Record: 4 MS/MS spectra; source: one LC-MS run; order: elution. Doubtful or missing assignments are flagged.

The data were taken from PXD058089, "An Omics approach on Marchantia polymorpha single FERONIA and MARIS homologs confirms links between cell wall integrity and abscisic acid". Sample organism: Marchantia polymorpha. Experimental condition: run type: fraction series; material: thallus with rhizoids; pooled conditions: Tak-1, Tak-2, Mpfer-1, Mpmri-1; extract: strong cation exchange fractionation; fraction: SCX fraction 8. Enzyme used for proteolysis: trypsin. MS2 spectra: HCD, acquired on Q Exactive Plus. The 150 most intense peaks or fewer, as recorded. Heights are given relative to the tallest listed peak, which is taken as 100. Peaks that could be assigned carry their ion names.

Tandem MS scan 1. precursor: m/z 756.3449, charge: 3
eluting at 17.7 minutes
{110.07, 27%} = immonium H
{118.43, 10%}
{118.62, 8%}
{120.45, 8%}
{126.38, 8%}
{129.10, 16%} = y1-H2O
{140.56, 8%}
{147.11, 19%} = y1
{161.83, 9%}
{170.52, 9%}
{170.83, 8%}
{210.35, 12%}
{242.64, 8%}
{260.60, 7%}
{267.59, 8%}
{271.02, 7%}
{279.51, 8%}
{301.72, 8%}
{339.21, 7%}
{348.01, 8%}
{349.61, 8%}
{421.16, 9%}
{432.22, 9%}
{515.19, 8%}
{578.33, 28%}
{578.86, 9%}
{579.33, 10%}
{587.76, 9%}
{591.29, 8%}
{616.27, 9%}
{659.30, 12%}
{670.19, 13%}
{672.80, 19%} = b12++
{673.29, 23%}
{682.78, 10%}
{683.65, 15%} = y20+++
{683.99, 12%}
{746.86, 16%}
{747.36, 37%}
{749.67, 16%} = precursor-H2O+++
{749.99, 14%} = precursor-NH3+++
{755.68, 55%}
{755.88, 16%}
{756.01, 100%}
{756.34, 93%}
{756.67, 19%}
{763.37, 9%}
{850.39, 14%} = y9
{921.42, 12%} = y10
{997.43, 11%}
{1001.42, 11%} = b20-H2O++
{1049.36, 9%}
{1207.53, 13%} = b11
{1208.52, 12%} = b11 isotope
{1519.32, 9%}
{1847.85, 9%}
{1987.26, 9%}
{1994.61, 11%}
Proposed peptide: SEHRPAAVDEDHASGSGDNSVK via the M+2 peak - 60%
Precursor neutral mass: 2266.013 Da (M+2 peak)

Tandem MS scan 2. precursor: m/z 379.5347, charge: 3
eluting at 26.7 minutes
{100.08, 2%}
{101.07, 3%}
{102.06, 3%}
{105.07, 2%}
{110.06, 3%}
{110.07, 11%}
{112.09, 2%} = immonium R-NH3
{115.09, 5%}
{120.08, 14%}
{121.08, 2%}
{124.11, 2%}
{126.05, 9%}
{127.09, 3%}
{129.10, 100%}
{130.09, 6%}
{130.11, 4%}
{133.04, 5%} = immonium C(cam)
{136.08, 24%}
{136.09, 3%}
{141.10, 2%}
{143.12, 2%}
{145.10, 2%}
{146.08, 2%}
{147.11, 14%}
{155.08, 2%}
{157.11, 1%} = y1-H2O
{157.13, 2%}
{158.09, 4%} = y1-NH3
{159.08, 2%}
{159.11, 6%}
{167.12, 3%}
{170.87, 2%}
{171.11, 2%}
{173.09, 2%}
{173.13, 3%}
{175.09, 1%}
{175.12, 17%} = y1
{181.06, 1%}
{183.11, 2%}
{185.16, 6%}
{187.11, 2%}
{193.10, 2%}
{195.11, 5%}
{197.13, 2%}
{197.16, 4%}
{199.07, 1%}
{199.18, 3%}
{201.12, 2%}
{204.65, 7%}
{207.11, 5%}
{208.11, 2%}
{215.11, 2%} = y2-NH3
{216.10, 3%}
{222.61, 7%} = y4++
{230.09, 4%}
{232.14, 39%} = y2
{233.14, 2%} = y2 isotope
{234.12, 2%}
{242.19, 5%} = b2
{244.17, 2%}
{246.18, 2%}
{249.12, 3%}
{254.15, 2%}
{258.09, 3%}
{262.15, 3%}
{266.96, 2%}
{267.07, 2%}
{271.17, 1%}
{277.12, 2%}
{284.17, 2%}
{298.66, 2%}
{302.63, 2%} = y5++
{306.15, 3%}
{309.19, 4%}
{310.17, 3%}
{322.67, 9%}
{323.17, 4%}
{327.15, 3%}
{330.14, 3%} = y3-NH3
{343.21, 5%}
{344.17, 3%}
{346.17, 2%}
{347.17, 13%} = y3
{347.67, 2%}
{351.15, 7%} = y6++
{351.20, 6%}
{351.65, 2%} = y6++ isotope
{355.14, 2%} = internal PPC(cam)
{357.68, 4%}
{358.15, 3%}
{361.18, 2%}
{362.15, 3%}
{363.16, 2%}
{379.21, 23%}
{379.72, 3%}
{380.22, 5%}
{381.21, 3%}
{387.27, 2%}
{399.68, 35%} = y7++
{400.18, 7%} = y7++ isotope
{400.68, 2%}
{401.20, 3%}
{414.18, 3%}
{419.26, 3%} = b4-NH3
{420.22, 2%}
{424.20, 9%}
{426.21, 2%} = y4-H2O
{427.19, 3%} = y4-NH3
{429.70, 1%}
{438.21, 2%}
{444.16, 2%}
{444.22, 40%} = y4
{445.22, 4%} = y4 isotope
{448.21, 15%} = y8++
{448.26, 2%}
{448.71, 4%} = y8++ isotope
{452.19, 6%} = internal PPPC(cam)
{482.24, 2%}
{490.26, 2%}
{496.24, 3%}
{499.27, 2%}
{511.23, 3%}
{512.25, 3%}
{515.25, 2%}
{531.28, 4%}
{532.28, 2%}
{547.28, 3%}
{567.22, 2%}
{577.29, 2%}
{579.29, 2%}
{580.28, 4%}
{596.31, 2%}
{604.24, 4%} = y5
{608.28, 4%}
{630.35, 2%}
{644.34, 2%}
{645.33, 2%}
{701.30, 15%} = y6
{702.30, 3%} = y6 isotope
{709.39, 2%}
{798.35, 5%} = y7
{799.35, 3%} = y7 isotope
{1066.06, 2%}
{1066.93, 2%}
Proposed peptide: IKPPPC(cam)PN(deam)GR - 98%
Precursor neutral mass: 1135.582 Da

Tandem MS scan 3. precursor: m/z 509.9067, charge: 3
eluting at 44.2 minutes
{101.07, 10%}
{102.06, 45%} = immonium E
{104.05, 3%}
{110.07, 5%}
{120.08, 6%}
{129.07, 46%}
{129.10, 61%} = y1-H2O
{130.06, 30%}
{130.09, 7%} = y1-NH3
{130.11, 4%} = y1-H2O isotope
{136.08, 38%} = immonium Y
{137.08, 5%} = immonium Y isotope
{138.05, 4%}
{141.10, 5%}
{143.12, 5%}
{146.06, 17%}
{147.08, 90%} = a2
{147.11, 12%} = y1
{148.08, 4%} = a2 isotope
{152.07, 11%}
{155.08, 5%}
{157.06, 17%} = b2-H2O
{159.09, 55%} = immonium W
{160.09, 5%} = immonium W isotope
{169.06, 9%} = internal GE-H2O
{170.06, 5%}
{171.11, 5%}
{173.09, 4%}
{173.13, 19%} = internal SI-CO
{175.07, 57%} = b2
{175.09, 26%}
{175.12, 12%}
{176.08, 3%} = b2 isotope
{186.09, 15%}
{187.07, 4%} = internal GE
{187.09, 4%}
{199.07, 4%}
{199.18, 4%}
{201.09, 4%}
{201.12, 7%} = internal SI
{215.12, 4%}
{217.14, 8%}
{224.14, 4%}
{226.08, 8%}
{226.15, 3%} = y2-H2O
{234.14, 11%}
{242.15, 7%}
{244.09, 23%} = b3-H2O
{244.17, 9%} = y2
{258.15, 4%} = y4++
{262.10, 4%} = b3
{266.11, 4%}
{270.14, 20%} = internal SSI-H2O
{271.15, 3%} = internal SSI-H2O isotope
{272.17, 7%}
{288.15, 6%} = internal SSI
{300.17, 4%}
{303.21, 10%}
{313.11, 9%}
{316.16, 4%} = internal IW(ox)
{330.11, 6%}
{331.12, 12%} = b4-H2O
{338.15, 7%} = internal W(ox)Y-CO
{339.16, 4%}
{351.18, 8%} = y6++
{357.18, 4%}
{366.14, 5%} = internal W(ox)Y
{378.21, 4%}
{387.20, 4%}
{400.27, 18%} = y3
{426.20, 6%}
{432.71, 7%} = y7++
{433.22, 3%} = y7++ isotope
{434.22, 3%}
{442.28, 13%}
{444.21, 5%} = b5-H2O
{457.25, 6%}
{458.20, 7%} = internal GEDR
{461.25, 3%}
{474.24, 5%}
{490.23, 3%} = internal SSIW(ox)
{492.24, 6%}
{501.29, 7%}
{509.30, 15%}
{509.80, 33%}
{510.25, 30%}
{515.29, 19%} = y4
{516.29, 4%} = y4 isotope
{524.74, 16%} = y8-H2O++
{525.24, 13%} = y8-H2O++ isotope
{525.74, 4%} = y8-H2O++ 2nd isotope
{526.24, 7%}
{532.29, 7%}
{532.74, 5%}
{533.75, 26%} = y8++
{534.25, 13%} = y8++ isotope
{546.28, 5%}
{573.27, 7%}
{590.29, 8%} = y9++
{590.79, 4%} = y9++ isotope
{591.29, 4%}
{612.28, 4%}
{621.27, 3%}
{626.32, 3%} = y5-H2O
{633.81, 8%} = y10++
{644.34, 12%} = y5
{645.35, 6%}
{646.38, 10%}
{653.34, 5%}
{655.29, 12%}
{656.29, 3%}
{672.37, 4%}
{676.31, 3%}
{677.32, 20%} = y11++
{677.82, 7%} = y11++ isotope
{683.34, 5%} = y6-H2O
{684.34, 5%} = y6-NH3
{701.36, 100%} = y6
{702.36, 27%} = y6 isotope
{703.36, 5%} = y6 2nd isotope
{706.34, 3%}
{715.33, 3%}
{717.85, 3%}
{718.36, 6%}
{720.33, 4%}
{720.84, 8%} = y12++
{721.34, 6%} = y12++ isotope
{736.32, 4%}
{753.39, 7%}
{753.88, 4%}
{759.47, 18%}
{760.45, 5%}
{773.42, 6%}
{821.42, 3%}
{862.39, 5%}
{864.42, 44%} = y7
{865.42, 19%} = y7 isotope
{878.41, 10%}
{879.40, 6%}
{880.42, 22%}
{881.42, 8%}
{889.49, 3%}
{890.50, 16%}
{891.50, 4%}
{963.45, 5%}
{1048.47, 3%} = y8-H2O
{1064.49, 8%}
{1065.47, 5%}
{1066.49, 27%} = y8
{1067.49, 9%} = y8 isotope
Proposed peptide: SSSSIW(ox)YGEDRPK - 90%
Precursor neutral mass: 1526.698 Da

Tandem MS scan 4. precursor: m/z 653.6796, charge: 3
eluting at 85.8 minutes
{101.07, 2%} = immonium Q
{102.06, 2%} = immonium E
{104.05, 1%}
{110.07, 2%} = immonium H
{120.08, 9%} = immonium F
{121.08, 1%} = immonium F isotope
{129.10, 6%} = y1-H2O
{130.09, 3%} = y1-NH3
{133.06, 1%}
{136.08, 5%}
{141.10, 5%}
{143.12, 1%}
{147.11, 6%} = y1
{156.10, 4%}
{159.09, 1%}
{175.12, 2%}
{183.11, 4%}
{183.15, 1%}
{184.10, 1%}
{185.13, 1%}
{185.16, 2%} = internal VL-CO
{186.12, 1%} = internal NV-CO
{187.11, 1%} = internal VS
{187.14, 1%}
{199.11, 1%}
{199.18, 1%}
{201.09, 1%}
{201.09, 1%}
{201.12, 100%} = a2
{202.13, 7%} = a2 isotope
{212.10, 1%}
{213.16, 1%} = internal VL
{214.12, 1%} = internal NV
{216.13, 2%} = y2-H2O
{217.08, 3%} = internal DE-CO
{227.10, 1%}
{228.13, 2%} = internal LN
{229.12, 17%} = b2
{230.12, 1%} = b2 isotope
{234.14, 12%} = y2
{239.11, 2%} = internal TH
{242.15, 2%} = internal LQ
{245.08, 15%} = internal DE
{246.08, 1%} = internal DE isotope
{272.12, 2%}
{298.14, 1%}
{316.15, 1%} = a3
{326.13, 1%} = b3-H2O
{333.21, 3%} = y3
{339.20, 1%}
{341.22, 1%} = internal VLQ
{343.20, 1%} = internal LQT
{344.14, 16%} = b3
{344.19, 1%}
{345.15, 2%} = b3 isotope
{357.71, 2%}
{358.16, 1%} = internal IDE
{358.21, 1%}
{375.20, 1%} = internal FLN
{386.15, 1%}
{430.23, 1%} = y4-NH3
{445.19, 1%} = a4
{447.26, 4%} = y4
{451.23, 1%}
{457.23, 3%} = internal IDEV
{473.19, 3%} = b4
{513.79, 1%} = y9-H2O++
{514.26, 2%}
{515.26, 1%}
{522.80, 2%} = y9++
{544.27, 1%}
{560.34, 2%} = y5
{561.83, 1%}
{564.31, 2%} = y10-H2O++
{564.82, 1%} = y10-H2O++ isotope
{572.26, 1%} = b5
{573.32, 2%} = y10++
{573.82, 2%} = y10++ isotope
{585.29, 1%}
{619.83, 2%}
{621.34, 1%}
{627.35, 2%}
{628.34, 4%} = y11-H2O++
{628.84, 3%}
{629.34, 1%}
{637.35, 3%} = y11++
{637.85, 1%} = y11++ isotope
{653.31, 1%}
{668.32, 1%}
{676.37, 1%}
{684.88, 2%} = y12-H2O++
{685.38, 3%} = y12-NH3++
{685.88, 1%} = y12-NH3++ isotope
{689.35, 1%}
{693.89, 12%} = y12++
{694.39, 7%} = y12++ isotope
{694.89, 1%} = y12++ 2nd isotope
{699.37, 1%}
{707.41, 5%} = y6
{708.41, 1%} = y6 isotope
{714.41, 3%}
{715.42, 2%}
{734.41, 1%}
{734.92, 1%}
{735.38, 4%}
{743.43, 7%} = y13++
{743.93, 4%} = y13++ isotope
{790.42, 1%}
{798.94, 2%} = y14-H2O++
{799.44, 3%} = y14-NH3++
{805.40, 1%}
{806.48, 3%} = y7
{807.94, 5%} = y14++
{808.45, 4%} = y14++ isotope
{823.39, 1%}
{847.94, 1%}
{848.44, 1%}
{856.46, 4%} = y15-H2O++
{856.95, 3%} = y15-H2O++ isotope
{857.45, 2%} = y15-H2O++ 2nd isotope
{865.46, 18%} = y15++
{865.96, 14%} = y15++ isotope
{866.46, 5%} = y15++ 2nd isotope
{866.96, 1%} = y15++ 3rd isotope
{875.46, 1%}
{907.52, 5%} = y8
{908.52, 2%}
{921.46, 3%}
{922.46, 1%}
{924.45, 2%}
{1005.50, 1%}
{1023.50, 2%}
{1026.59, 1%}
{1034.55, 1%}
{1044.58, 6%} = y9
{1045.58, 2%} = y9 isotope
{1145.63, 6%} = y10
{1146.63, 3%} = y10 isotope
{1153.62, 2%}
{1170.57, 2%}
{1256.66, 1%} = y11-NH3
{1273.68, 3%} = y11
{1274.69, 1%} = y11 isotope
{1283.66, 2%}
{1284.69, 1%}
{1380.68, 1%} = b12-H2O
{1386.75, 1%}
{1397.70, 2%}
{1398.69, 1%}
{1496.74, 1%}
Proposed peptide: DIDEVLQTHTVFLNVSK via the M+1 peak - 99%
Precursor neutral mass: 1958.017 Da (M+1 peak)